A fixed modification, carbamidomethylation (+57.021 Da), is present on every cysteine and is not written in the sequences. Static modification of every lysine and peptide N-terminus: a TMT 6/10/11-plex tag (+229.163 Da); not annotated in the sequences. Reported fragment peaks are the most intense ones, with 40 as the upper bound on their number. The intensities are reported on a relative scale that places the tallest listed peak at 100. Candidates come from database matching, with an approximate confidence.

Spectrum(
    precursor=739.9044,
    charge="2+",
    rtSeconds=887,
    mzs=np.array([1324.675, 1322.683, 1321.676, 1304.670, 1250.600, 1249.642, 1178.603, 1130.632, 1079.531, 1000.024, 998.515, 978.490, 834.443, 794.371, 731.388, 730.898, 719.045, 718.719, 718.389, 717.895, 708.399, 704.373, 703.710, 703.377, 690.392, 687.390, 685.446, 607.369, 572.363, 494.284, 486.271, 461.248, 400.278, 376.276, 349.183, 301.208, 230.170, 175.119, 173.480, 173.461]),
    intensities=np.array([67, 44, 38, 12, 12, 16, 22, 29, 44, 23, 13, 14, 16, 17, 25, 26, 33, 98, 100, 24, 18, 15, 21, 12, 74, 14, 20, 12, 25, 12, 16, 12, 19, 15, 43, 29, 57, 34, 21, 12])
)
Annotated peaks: 175.12 is y1; 349.18 is y3; 794.37 is y8; 978.49 is y10; 1079.53 is y11; 1178.60 is y12; 301.21 is b1; 400.28 is b2; 572.36 is b4; 685.45 is b5; 1130.63 is b10; 730.90 is parent-H2O++; 731.39 is parent-NH3++; 230.17 is intact tag
Leading candidate: AVTAIASTADSSR
Match probability: 99%
Formula: C58[13C]4H108N17[15N]O23
Calculated monoisotopic mass: 1477.7939 Da
Precursor mass error: +0.2 ppm
Share of listed intensity explained: 35%
Bond coverage: 7 of 12
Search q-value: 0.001
Precursor neutral mass: 1477.794 Da

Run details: Source species: Chlamydomonas reinhardtii. The sample: material: extracellular vesicles from culture medium. Protease for the digest: trypsin. The instrument was Orbitrap Fusion, and the fragmentation method was HCD.